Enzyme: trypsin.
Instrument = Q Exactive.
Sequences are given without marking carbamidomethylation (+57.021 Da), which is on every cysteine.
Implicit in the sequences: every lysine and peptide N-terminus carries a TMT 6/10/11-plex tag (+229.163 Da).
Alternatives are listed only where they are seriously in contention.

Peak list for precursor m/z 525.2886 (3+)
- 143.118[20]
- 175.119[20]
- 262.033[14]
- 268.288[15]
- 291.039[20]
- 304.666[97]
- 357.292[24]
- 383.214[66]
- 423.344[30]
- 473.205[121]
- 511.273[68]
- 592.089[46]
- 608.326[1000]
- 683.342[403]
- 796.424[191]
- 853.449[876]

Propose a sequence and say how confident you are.
Y[Phospho]PILGIPQAHR, confident

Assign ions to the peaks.
y1 (175.119); y5(2+) (304.666); y3 (383.214); b1 (473.205); y4 (511.273); y5 (608.326); b3 (683.342); b4 (796.424); b5 (853.449)

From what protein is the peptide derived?
Mitotic interactor and substrate of PLK1 (MISP, Q8IVT2), residues 7 to 17.

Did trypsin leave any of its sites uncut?
No.

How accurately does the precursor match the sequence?
Theory gives m/z 525.2866; the error is then +3.8 ppm.

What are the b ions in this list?
b1, b3, b4 and b5.